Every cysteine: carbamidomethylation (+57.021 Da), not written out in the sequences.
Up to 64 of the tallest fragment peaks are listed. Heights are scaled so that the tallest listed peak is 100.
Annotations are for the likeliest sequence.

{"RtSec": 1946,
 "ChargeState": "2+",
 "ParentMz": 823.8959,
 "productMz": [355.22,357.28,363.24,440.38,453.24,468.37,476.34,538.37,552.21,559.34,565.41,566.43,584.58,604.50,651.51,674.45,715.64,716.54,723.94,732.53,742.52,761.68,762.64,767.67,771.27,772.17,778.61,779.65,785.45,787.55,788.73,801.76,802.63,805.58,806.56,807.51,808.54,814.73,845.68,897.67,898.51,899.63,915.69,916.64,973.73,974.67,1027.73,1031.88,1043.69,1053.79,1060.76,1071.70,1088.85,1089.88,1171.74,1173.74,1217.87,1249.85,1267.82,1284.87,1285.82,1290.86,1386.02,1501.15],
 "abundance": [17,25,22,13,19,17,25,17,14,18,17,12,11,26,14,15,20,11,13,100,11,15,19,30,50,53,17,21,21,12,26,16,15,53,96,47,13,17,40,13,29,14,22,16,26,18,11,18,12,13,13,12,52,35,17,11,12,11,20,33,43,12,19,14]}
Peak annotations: y3 +TDK at 363.24; y4 +I at 476.34; y5 +Q at 604.50; y6 +Q at 732.53; y7 +I at 845.68; y8 +Q at 973.73; y9 +D at 1088.85; y10 +E at 1217.87; y12++ +DN at 723.94; y13++ +S at 767.67; b5 at 559.34; b6 +D at 674.45; b8 +QI at 915.69; b9 +Q at 1043.69; b10 +Q at 1171.74; b11 +I at 1284.87; b12 +T at 1386.02; y9-NH3 at 1071.70; b7-NH3 at 785.45; b8-H2O at 897.67; b8-NH3 at 898.51; b11-NH3 at 1267.82; b8-NH3 13C at 899.63; b8 13C at 916.64; y8 13C at 974.67; y9 13C at 1089.88
Call: ISDNEDQIQQITDK
Confidence: 99%
Backbone bonds with an ion: 11 of 13 | Protein: Ribosome-recycling factor (frr, P61306) | Location: 150-163 | Specificity: one end was not made by the enzyme | Stretches of unproven order: D3-N4, D13-K14

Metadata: The study's record names Mycoplasmoides genitalium G37 and Mycoplasma mycoides subsp. capri str. GM12. Enzymatic digestion was performed using trypsin. The mass spectrometer was LTQ Orbitrap Velos Pro. MS2 resolution: low (0.5 m/z tolerance).